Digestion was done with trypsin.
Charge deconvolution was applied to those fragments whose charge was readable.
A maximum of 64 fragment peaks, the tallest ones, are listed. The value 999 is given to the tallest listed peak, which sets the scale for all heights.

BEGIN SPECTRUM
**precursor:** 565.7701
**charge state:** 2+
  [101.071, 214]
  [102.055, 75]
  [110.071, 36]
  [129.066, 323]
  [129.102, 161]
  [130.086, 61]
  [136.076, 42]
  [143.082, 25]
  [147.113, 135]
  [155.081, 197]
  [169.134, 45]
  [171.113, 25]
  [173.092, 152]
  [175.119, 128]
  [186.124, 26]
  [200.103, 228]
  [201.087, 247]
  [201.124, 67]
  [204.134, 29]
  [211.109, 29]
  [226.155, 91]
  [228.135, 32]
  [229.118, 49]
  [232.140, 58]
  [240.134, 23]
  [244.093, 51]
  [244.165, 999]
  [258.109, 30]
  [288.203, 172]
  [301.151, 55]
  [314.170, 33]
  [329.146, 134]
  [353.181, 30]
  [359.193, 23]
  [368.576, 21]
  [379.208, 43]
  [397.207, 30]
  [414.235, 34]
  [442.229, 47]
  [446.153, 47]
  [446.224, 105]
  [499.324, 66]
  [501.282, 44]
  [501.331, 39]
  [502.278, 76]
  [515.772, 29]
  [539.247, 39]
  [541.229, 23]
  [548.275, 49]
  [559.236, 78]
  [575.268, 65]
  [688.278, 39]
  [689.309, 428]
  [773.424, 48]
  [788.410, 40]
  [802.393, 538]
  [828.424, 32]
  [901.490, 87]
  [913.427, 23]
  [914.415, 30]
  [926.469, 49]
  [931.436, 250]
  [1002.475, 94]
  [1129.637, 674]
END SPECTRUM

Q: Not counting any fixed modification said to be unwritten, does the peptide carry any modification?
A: No reportable modification.

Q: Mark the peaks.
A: {"147.11": "y1", "244.17": "y2", "359.19": "y3", "446.22": "y4", "575.27": "y5", "689.31": "y6", "802.39": "y7", "931.44": "y8", "1002.48": "y9", "129.07": "b2", "200.10": "b3", "329.15": "b4", "442.23": "b5", "129.10": "y1-H2O", "130.09": "y1-NH3", "226.16": "y2-H2O", "913.43": "y8-H2O", "914.42": "y8-NH3", "539.25": "b6-NH3", "101.07": "a2", "301.15": "a4", "414.24": "a5", "143.08": "int. AA", "173.09": "int. AE-CO", "201.09": "int. AE", "228.14": "int. LN", "244.09": "int. NE", "314.17": "int. AEL", "446.15": "int. NESD", "102.06": "immonium E"}

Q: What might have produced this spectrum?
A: {"GAAELNESDPK": "99%"}

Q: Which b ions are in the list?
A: b2, b3, b4 and b5.

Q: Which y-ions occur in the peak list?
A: y1, y2, y3, y4, y5, y6, y7, y8 and y9.